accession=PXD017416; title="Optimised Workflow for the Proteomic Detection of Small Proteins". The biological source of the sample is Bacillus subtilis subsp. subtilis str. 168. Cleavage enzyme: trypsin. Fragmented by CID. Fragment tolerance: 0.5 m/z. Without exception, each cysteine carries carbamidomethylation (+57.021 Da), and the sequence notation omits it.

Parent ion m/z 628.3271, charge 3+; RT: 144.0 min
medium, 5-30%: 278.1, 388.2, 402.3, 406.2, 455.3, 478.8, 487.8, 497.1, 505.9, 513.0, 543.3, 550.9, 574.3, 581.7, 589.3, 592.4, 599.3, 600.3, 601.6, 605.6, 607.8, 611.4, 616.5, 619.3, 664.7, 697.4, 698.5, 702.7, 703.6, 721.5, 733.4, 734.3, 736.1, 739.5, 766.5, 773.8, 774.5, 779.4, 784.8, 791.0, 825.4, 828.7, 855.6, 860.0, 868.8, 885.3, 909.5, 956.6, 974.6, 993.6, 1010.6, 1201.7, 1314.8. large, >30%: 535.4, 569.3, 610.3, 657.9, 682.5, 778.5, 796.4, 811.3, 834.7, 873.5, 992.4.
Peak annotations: 778.5 -> y6-H2O | 796.4 -> y6 | 569.3 -> y4 | 657.9 -> b12++ | 535.4 -> b10-H2O++ | 873.5 -> b8 | 682.5 -> y5 | 974.6 -> b9 | 574.3 -> b5 | 1010.6 -> y8 | 406.2 -> y3 | 774.5 -> b7 | 278.1 -> y2 | 909.5 -> y7 | 860.0 -> b15-H2O++ | 455.3 -> y7++ | 505.9 -> y8++ | 601.6 -> b11++ | 478.8 -> b9-H2O++ | 388.2 -> y3-H2O | 592.4 -> b11-H2O++ | 739.5 -> b13++ | 487.8 -> b9++ | 1314.8 -> b12 | 1201.7 -> b11
Best candidate: LMDTIEAVTLNLYQMK
Chance of being right: 0.99
Mods: none
Chemical formula: C83H139N19O26S2
Monoisotopic mass: 1881.9580 Da
Intensity explained: 52%
From protein: Putative enoyl-CoA hydratase/isomerase YhaR (yhaR, O07533)
Organism: Bacillus subtilis
Stretches of unproven order: L1-I5, E6-A7, M15-K16